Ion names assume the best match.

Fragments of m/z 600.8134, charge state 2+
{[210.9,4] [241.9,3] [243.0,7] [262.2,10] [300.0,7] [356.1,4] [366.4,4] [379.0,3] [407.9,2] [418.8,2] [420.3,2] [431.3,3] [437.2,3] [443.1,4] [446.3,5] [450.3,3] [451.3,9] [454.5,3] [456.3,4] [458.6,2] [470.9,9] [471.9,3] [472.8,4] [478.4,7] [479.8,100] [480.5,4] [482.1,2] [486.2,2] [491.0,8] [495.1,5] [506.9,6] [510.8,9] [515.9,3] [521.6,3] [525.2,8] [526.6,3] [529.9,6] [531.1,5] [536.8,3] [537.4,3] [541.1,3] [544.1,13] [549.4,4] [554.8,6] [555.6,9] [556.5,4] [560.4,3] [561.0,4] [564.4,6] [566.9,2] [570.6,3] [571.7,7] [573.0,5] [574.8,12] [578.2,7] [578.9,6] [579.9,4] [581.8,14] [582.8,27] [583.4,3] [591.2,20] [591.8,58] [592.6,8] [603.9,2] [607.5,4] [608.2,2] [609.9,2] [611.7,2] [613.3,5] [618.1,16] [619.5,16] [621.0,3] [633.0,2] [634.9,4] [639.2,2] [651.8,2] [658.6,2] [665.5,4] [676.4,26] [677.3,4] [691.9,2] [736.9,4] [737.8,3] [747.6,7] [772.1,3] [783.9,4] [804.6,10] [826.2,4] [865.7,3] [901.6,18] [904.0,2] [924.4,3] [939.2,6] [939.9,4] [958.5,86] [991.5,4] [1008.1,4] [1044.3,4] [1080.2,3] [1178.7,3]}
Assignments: b2 = 243.0; y2 = 262.2; y4 = 446.3; y9 2+ = 451.3; y10-H2O 2+ = 470.9; y10 2+ = 479.8; b6 = 525.2; y11 2+ = 544.1; prec-H2O 2+ = 591.8; y6 = 676.4; y6 iso1 = 677.3; y8 = 804.6; b9 = 826.2; y9 = 901.6; y10 = 958.5
Likeliest peptide: IEGPGATEALSR
Match confidence: 99%
Alternative assignments: -
PTMs: none | Precursor mass error: -2.0 ppm | Intensity explained: 47% | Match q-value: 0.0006 | Source protein: aminomethyltransferase (gcvT, A0ABQ0E9A7) | Position in protein: 58-69 | Protein's organism: Desulfovibrio falkowii | Observed mass: 1199.612 Da

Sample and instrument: Sample from Desulfovibrio falkowii. Sample details: strain: G11 (DSM 7057); material: cells; medium: heterotrophic (acetate/H2/CO2/sulphate); time: late exponential phase. The peptides result from digestion with trypsin. Data were collected with CID fragmentation on LTQ Orbitrap. Expect fragment mass errors of up to 0.5 m/z.